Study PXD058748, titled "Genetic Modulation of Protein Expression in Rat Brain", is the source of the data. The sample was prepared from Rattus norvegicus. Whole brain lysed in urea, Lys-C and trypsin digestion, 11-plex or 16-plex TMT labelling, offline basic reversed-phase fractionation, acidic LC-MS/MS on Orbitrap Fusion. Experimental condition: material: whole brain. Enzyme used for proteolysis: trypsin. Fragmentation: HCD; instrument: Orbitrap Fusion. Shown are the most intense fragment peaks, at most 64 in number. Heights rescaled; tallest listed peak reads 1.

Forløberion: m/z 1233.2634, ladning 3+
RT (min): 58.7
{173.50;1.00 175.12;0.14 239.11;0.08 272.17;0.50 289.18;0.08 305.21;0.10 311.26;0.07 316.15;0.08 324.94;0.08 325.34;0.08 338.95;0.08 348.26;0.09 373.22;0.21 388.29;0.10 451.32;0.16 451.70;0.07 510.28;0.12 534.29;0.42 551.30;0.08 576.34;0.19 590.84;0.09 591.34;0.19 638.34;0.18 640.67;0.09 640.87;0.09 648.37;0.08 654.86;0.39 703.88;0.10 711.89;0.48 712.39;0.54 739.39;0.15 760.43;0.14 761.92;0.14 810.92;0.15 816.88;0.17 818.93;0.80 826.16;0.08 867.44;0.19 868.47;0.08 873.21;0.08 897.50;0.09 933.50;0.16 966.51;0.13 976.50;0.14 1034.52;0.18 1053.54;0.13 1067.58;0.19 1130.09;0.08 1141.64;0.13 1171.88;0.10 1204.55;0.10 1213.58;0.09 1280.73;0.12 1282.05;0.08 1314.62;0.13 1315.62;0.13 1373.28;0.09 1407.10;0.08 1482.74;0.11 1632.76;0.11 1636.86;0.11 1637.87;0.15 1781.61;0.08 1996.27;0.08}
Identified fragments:
y1	175.12
y2	272.17
y3	373.22
y4	510.28
y5	638.34
y6	739.39
y7	867.44
y8	966.51
y9	1053.54
y10	1213.58
y11	1314.62
b2	576.34
b6	1067.58
b6++	534.29
b7++	590.84
b8++	654.86
b9++	711.89
b11	1636.86
b11++	818.93
b12++	868.47
b14++	976.50
internal HT	239.11
internal DVT	316.15
intact tag	305.21
b9++ isotope	712.39
y11 isotope	1315.62
b11 isotope	1637.87
Suggested sequence: (tmtpro)-RDYSLQIQNVDVTDDGPYTC(cam)SVQTQHTPR - secure
Mods: a TMTpro tag on the N-terminus and carbamidomethylation on C20
Formula: C150[13C]7H246N44[15N]2O55S
Matched intensity: 55%
Bonds covered: 19 of 28
Precursor neutral mass: 3696.768 Da
Stretches of unproven order: R1-D2, Y3-Q6, V10-D11, T13-D14, D15-Y18